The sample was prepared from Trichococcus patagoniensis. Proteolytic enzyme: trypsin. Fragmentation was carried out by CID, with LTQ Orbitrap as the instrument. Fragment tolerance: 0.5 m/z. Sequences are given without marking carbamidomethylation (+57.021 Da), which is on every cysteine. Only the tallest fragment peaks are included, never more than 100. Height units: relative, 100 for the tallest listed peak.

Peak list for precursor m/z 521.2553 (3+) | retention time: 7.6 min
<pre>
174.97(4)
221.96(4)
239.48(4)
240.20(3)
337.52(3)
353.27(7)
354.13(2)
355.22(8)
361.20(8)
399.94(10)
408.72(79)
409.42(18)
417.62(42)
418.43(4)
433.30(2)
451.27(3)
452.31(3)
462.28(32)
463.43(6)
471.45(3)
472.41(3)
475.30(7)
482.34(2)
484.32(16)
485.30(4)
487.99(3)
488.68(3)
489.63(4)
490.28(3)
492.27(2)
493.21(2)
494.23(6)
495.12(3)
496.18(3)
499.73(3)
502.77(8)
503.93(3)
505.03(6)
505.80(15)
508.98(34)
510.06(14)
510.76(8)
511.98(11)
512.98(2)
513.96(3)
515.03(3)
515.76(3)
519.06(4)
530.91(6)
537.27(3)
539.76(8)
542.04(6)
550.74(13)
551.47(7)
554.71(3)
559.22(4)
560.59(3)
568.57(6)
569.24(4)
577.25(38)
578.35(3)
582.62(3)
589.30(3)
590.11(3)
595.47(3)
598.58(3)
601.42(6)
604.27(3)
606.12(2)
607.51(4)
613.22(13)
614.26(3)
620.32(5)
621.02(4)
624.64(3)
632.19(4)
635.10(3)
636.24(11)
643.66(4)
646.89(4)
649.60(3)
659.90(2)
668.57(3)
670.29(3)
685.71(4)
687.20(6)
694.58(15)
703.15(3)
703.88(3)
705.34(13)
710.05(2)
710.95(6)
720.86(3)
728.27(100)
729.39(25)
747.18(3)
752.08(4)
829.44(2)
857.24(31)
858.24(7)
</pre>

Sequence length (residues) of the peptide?
Number of residues: 13.

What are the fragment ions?
* 361.20 = y3
* 462.28 = y4
* 577.25 = y5
* 705.34 = y6
* 417.62 = y7(2+)
* 355.22 = b3
* 484.32 = b4
* 613.22 = b5
* 728.27 = b6
* 550.74 = b9(2+)
* 408.72 = y7-H2O(2+)
* 694.58 = b12(2+) or y12-H2O(2+)
* 463.43 = y4 isotope
* 485.30 = b4 isotope
* 578.35 = y5 isotope
* 614.26 = b5 isotope
* 729.39 = b6 isotope

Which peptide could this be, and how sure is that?
  RVVEEDEKDTGER: near certain, 99%

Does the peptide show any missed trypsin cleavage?
2, C-terminal to R1 and K8.